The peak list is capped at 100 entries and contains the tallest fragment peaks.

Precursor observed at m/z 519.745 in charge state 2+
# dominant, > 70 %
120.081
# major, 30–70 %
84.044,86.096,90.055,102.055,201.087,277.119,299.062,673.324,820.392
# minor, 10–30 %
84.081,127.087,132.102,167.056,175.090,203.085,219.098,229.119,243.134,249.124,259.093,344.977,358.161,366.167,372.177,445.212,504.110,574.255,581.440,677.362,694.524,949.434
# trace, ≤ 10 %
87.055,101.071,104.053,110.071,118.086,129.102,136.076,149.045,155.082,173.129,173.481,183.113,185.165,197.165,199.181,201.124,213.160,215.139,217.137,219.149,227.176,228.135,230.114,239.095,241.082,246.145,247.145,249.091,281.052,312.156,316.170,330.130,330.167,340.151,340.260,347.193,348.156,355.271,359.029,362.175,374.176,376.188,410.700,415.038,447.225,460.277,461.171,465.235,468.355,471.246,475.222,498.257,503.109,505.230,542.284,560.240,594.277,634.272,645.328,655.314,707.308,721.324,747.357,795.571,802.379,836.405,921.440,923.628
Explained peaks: 84.044 = E-H2O immonium; 86.096 = L/I immonium; 90.055 = y1+; 102.055 = E immonium; 104.053 = M immonium; 120.081 = F immonium; 175.090 = a2+; 201.087 = y2-H2O+; 201.124 = EV-CO internal; 203.085 = b2+; 215.139 = IE-CO internal; 219.098 = y2+; 219.149 = VF-CO internal; 229.119 = EV internal; 241.082 = EE-H2O internal; 243.134 = IE internal; 247.145 = VF internal; 249.124 = FE-CO internal; 259.093 = EE internal; 277.119 = FE internal; 316.170 = b3+; 340.151 = EEV-H2O internal; 348.156 = y3-H2O+; 358.161 = EEV internal; 366.167 = y3+; 372.177 = IEE internal; 374.176 = MIE internal; 376.188 = EVF internal; 445.212 = b4+; 447.225 = y4-H2O+; 465.235 = y4+; 471.246 = IEEV internal; 505.230 = EEVF internal; 574.255 = b5+; 594.277 = y5+; 645.328 = a6+; 655.314 = b6-H2O+; 673.324 = b6+; 802.379 = b7-H2O+; 820.392 = b7+; 836.405 = y7+; 921.440 = a8+; 949.434 = b8+
Proposed peptides:
  AMIEEVFEA (firm)
Elemental formula: C46H71N9O16S; Intensity explained: 64%; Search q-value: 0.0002; Source protein: ADP-ribose glycohydrolase OARD1 (OARD1, Q9Y530); Protein positions: 134-142; Species: Homo sapiens; Measured neutral mass: 1037.475 Da

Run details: The sample is from Homo sapiens. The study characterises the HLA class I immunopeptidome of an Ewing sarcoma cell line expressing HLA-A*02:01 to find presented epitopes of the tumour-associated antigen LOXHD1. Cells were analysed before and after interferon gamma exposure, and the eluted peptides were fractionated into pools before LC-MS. Experimental condition: run type: fraction series; strain: SK-N-MC expressing HLA-A*02:01; material: cells; health: Ewing sarcoma; treatment: interferon gamma; dose: 100 IU/mL; time: 24 h; extract: HLA class I peptides (bb7.2 immunoprecipitation); fraction: 5. Undigested sample; no protease applied. Instrument: Orbitrap Fusion; fragmentation: HCD.